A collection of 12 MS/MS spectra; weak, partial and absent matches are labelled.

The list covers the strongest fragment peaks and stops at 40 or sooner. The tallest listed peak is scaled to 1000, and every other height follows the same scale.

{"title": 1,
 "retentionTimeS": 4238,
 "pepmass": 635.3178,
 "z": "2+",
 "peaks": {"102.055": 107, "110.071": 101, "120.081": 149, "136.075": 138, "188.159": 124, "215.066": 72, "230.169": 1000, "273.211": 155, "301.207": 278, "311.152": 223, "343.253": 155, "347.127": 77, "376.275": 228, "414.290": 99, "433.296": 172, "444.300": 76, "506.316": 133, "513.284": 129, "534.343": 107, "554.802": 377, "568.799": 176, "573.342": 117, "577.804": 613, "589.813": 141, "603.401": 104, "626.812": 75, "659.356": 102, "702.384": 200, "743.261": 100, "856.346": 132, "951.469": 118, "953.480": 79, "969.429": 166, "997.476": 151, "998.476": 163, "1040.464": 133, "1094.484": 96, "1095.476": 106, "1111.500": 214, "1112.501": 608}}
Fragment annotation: 743.26 -> y7, 856.35 -> y8 +L, 969.43 -> y9 +L, 301.21 -> b1 +[TMT6plex]-A, 414.29 -> b2 +L, 273.21 -> a1, 230.17 -> intact tag
Likeliest peptide: [TMT6plex]-ALLALC[Carbamidomethyl]GGED plus a sodium ion in place of a proton (+21.982 Da), site not determined 35%

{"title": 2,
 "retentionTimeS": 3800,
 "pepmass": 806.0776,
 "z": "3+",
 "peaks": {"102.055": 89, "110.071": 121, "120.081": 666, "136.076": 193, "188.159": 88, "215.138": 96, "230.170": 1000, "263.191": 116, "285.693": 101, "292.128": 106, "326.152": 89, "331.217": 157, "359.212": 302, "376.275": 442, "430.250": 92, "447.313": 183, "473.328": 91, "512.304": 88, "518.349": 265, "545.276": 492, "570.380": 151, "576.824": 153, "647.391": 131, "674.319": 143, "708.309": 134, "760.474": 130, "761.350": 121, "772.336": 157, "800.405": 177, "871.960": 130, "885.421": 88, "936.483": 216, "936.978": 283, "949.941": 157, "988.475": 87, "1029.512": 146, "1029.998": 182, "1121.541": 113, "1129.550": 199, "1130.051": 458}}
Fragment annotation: none
Likeliest peptide: no reliable match

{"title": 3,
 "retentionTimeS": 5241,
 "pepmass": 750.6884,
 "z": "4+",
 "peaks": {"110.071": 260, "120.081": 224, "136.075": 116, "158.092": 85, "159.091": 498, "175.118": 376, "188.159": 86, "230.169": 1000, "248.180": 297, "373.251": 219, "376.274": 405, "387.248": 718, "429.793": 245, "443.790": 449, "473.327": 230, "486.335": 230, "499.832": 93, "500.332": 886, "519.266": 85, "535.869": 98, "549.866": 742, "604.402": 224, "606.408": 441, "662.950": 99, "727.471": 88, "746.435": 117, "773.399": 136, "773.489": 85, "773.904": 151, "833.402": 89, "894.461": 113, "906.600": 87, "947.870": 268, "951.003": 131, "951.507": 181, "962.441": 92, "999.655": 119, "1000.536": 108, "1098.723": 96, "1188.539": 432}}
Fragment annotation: 175.12 -> y1 +R, 519.27 -> y4 +WSA, 833.40 -> y6 +QW, 962.44 -> y7 +E, 1188.54 -> y9 +PE, 773.40 -> y10^2+ +K[TMT6plex], 894.46 -> y12^2+ +IE, 951.00 -> y13^2+ +I, 1000.54 -> y14^2+ +V, 773.49 -> b3 +[TMT6plex]-K[TMT6plex]GE, 387.25 -> b3^2+, 443.79 -> b4^2+ +L, 999.66 -> b5 +L, 500.33 -> b5^2+, 1098.72 -> b6 +V, 549.87 -> b6^2+, 606.41 -> b7^2+ +I, 662.95 -> b8^2+ +I, 727.47 -> b9^2+ +E, 604.40 -> b10^3+ +K[TMT6plex], 158.09 -> y1-NH3, 159.09 -> W immonium, 230.17 -> intact tag, 773.90 -> y10^2+ 13C, 951.51 -> y13^2+ 13C
Likeliest peptide: [TMT6plex]-K[TMT6plex]GELLVIIEK[TMT6plex]PEEQWWSAR via the M+1 peak 99%
Monoisotopic mass: 2997.7260 Da; Taxon: Mus musculus

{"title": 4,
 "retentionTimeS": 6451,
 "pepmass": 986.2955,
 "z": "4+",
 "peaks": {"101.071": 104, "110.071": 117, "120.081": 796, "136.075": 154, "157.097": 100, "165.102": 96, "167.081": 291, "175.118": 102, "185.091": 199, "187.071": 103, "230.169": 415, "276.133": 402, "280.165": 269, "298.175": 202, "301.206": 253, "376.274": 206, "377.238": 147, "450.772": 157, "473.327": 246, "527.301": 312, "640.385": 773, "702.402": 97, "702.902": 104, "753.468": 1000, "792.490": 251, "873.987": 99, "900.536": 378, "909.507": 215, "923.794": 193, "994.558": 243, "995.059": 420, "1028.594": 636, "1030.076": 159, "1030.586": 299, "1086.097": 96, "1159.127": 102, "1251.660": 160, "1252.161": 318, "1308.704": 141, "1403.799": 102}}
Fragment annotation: 376.27 -> y1 +K[TMT6plex], 473.33 -> y2 +P, 792.49 -> y4 +RY, 1403.80 -> y9, 702.40 -> y9^2+, 873.99 -> y12^2+ +ETL, 909.51 -> y13^2+ +A, 994.56 -> y15^2+ +GI, 1030.08 -> y16^2+ +A, 1251.66 -> y20^2+, 301.21 -> b1 +[TMT6plex]-A, 527.30 -> b3 +PE, 640.39 -> b4 +I, 753.47 -> b5 +I, 900.54 -> b6 +F, 1028.59 -> b7 +Q, 157.10 -> internal PS-CO, 167.08 -> internal PS-H2O, 185.09 -> internal PS, 187.07 -> internal GE, 276.13 -> internal FQ, 280.17 -> internal PSL-H2O, 298.18 -> internal PSL, 101.07 -> Q immonium, 110.07 -> H immonium, 120.08 -> F immonium, 136.08 -> Y immonium, 230.17 -> intact tag, 702.90 -> y9^2+ 13C, 995.06 -> y15^2+ 13C, 1030.59 -> y16^2+ 13C, 1252.16 -> y20^2+ 13C
Likeliest peptide: [TMT6plex]-APEIIFQPSLIGEEQAGIAETLHFVLDRYPK[TMT6plex] via the M+2 peak 95%
Monoisotopic mass: 3939.1552 Da; Taxon: Mus musculus

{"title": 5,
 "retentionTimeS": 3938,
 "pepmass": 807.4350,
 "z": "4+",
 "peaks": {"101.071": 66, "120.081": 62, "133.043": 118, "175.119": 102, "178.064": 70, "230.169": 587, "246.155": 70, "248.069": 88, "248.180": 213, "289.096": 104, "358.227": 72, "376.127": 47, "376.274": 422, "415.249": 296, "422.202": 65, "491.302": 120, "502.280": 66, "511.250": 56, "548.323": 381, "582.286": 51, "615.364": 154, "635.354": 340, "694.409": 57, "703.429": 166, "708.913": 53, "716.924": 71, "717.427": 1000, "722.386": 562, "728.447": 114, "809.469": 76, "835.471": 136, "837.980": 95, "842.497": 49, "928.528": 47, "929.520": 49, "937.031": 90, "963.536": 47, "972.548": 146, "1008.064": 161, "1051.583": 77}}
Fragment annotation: 376.27 -> y1 +K[TMT6plex], 491.30 -> y2 +D, 246.16 -> y2^2+, 548.32 -> y3 +G, 635.35 -> y4 +S, 722.39 -> y5 +S, 835.47 -> y6 +L, 963.54 -> y7 +Q, 358.23 -> b1 +[TMT6plex]-Q, 415.25 -> b2 +G, 502.28 -> b3 +S, 615.36 -> b4 +L, 728.45 -> b5 +I, 842.50 -> b6 +N, 929.52 -> b7 +S, 717.43 -> b9^2+ +FK[TMT6plex], 809.47 -> b11^2+ +PS, 837.98 -> b12^2+ +G, 937.03 -> b14^2+ +PT, 972.55 -> b15^2+ +A, 1008.06 -> b16^2+ +A, 1051.58 -> b17^2+ +S, 708.91 -> b9-NH3^2+, 248.07 -> internal SC[Carbamidomethyl], 289.10 -> internal C[Carbamidomethyl]Q, 376.13 -> internal SC[Carbamidomethyl]Q, 511.25 -> internal PSGPTA, 101.07 -> Q immonium, 120.08 -> F immonium, 133.04 -> C(cam) immonium, 230.17 -> intact tag
Likeliest peptide: [TMT6plex]-QGSLINSFK[TMT6plex]PSGPTAASC[Carbamidomethyl]QLSSGDK[TMT6plex] via the M+2 peak 99%
Monoisotopic mass: 3223.7116 Da; Taxon: Mus musculus

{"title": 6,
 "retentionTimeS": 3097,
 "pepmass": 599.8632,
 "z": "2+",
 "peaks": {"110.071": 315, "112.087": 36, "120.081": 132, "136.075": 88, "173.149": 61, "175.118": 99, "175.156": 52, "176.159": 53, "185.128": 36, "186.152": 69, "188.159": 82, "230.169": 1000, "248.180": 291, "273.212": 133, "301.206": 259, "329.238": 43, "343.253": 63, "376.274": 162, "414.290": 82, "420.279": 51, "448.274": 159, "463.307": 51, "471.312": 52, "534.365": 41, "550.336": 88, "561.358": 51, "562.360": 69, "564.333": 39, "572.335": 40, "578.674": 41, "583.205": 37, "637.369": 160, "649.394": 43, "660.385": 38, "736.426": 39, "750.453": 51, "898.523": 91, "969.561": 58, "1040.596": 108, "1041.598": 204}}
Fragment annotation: 376.27 -> y1 +K[TMT6plex], 463.31 -> y2 +S, 550.34 -> y3 +S, 637.37 -> y4 +S, 750.45 -> y5 +I, 301.21 -> b1 +[TMT6plex]-A, 448.27 -> b2 +F, 561.36 -> b3 +I, 273.21 -> a1, 420.28 -> a2, 120.08 -> F immonium, 230.17 -> intact tag, 562.36 -> b3 13C
Likeliest peptide: [TMT6plex]-AFISSSK[TMT6plex] via the M+1 peak 99%
Monoisotopic mass: 1196.7171 Da; Taxon: Mus musculus

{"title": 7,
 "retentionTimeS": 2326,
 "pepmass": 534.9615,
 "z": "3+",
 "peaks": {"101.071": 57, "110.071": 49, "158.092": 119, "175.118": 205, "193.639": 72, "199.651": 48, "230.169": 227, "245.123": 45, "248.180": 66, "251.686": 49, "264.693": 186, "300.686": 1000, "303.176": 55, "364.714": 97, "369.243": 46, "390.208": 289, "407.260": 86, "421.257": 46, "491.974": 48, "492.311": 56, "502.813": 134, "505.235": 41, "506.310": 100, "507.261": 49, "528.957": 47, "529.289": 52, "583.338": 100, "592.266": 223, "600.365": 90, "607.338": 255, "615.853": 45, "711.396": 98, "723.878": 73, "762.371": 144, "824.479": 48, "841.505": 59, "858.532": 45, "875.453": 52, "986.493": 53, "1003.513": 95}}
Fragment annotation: 175.12 -> y1 +R, 390.21 -> y3 +QS, 505.24 -> y4 +D, 592.27 -> y5 +S, 762.37 -> y6 +K[Acetyl], 875.45 -> y7 +L, 1003.51 -> y8 +Q, 193.64 -> b1^2+ +[TMT6plex]-R, 600.37 -> b3 +VD, 300.69 -> b3^2+, 364.71 -> b4^2+ +Q, 841.51 -> b5 +L, 421.26 -> b5^2+, 506.31 -> b6^2+ +K[Acetyl], 607.34 -> b8^2+ +SD, 158.09 -> y1-NH3, 245.12 -> y2-NH3, 986.49 -> y8-NH3, 583.34 -> b3-NH3, 711.40 -> b4-NH3, 824.48 -> b5-NH3, 528.96 -> precursor-H2O^3+, 529.29 -> precursor-NH3^3+, 101.07 -> Q immonium, 230.17 -> intact tag
Likeliest peptide: [TMT6plex]-RVDQLK[Acetyl]SDQSR 90%
Monoisotopic mass: 1601.8688 Da; Taxon: Homo sapiens

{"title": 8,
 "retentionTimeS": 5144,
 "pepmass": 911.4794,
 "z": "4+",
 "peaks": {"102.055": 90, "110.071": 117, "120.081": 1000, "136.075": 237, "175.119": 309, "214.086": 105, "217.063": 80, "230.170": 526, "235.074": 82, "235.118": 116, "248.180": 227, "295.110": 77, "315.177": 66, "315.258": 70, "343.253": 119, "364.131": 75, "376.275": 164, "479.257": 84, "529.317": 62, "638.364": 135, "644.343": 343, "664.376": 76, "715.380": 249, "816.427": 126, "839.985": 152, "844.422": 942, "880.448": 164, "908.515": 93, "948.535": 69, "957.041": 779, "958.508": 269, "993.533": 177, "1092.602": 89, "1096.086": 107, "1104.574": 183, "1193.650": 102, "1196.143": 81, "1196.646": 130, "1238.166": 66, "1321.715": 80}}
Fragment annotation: 175.12 -> y1 +R, 664.38 -> y5, 880.45 -> y7 +SE, 993.53 -> y8 +I, 1092.60 -> y9 +V, 1193.65 -> y10 +T, 1321.72 -> y11 +Q, 839.99 -> y12^2+ +K[TMT6plex], 908.52 -> y13^2+ +H, 957.04 -> y14^2+ +P, 638.36 -> y14^3+, 1096.09 -> y16^2+ +YD, 1196.14 -> y18^2+ +SL, 343.25 -> b1 +[TMT6plex]-I, 529.32 -> b3 +GE, 644.34 -> b4 +D, 715.38 -> b5 +A, 844.42 -> b6 +E, 1104.57 -> b8 +LF, 948.54 -> y14-NH3^2+, 315.26 -> a1, 816.43 -> a6, 217.06 -> internal M[Oxidation]S-H2O, 235.07 -> internal M[Oxidation]S, 235.12 -> internal PH, 295.11 -> internal FM[Oxidation], 102.06 -> E immonium, 110.07 -> H immonium, 120.08 -> F immonium, 136.08 -> Y immonium, 230.17 -> intact tag, 1196.65 -> y18^2+ 13C
Likeliest peptide: [TMT6plex]-IGEDAELFM[Oxidation]SLYDPHK[TMT6plex]QTVISENYLVR via the M+1 peak 99%
Monoisotopic mass: 3640.8853 Da; Taxon: Mus musculus

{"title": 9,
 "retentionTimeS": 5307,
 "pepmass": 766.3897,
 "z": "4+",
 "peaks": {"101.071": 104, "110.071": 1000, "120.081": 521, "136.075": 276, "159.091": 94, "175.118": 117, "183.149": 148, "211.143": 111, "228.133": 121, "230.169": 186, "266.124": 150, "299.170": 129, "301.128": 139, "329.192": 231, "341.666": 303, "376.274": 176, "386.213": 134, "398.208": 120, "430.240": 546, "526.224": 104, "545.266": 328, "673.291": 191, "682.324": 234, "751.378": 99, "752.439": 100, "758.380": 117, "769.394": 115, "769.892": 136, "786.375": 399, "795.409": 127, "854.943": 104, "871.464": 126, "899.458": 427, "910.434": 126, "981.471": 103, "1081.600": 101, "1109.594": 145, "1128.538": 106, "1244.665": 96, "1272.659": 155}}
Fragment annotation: 175.12 -> y1 +R, 329.19 -> y3 +PG, 430.24 -> y4 +T, 545.27 -> y5 +D, 682.32 -> y6 +H, 341.67 -> y6^2+, 795.41 -> y7 +L, 398.21 -> y7^2+, 910.43 -> y8 +D, 981.47 -> y9 +A, 1128.54 -> y10 +F, 183.15 -> internal IP-CO, 211.14 -> internal IP, 228.13 -> internal QV, 266.12 -> internal HQ, 299.17 -> internal QVA, 301.13 -> internal YH, 101.07 -> Q immonium, 110.07 -> H immonium, 120.08 -> F immonium, 136.08 -> Y immonium, 230.17 -> intact tag
Likeliest peptide: [TMT6plex]-EEFLIPIYHQVAVQFADLHDTPGR and a potassium ion in place of a proton (+37.956 Da), position not fixed by the fragments 90%
Taxon: Mus musculus

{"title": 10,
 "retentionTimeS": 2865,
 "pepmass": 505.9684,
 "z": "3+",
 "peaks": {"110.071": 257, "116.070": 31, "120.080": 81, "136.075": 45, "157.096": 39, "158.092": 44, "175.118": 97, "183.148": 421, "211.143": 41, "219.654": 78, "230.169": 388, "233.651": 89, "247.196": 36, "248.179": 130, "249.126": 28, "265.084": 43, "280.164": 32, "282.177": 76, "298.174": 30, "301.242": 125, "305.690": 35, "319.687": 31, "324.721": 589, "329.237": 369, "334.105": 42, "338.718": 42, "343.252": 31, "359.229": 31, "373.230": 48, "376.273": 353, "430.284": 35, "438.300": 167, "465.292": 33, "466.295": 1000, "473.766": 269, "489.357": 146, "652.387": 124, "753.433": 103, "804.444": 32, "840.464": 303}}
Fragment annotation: 376.27 -> y1 +K[TMT6plex], 489.36 -> y2 +I, 652.39 -> y3 +M[Dioxidation], 753.43 -> y4 +T, 840.46 -> y5 +S, 329.24 -> b1 +[TMT6plex]-V, 466.30 -> b2 +H, 233.65 -> b2^2+, 282.18 -> b3^2+ +P, 338.72 -> b4^2+ +I, 373.23 -> b5-H2O^2+, 301.24 -> a1, 438.30 -> a2, 183.15 -> internal PI-CO, 211.14 -> internal PI, 265.08 -> internal TM[Dioxidation], 280.16 -> internal PIS-H2O, 298.17 -> internal PIS, 110.07 -> H immonium, 230.17 -> intact tag
Likeliest peptide: [TMT6plex]-VHPISTM[Dioxidation]IK[TMT6plex] 90%
Monoisotopic mass: 1514.8896 Da; Taxon: Mus musculus

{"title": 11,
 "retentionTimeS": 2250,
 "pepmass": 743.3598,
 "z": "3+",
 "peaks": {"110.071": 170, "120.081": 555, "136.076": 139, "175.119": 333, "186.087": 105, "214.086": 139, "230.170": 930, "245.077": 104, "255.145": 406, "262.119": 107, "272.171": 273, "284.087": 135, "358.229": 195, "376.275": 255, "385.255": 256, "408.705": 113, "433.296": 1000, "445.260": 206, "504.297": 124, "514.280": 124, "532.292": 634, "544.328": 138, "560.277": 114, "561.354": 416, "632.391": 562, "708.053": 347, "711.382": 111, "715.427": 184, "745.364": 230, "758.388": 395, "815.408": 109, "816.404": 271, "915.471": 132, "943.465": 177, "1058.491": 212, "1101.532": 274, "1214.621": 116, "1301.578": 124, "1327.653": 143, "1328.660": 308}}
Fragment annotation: 376.28 -> y1 +K[TMT6plex], 433.30 -> y2 +G, 561.35 -> y3 +Q, 632.39 -> y4 +A, 358.23 -> b1 +[TMT6plex]-Q, 445.26 -> b2 +S, 532.29 -> b3 +S, 758.39 -> b5 +PE, 815.41 -> b6 +G, 943.47 -> b7 +Q, 1058.49 -> b8 +D, 1301.58 -> b11 +EGG, 544.33 -> y3-NH3, 715.43 -> y5-CH4SO, 514.28 -> b3-H2O, 504.30 -> a3, 915.47 -> a7, 186.09 -> internal GQ, 245.08 -> internal DE, 262.12 -> internal GGF, 120.08 -> F immonium, 230.17 -> intact tag, 816.40 -> b6 13C
Likeliest peptide: [TMT6plex]-QSSPEGQDEGGFM[Oxidation]AQGK[TMT6plex] via the M+1 peak 99%
Monoisotopic mass: 2226.0629 Da; Taxon: Mus musculus

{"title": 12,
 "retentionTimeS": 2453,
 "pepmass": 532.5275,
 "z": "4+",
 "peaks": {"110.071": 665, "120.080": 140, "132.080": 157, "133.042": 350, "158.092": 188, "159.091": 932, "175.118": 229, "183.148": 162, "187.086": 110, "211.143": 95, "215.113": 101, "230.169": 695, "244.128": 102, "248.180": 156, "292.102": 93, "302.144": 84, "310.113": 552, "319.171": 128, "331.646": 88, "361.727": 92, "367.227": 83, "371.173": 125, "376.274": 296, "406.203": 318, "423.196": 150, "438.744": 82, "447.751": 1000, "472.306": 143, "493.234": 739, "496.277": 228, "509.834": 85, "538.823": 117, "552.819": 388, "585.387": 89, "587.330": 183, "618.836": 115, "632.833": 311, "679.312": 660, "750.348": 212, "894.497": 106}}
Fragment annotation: 175.12 -> y1 +R, 319.17 -> y3 +SG, 406.20 -> y4 +S, 493.23 -> y5 +S, 679.31 -> y6 +W, 750.35 -> y7 +A, 310.11 -> b3 +DGH, 423.20 -> b4 +L, 894.50 -> b6 +NK[TMT6plex], 447.75 -> b6^2+, 496.28 -> b7^2+ +P, 552.82 -> b8^2+ +I, 632.83 -> b9^2+ +C[Carbamidomethyl], 158.09 -> y1-NH3, 215.11 -> y2-NH3, 302.14 -> y3-NH3, 331.65 -> y6-NH3^2+, 292.10 -> b3-H2O, 438.74 -> b6-H2O^2+, 183.15 -> internal PI-CO, 211.14 -> internal PI, 371.17 -> internal PIC[Carbamidomethyl], 472.31 -> internal NK[TMT6plex], 585.39 -> internal LNK[TMT6plex], 110.07 -> H immonium, 133.04 -> C(cam) immonium, 159.09 -> W immonium, 230.17 -> intact tag
Likeliest peptide: DGHLNK[TMT6plex]PIC[Carbamidomethyl]IAWSSSGR 99%
Monoisotopic mass: 2126.0894 Da; Taxon: Mus musculus

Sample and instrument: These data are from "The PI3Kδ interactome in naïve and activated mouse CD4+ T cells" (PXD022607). The analysed material came from Mus musculus. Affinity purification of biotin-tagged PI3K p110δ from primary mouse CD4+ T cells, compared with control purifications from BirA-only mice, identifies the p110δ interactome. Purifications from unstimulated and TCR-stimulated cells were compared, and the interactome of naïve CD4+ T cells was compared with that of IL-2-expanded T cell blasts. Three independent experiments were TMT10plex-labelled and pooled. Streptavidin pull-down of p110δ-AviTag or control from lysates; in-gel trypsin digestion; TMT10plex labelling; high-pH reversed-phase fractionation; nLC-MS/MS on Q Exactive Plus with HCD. Conditions of this sample: material: CD4+ T cell blasts; extract: streptavidin affinity purification; mixed: p110δ-AviTag vs control pull-down, unstimulated vs TCR-stimulated. Digestion protease: trypsin. Tandem mass spectra were obtained on Q Exactive Plus by means of HCD fragmentation.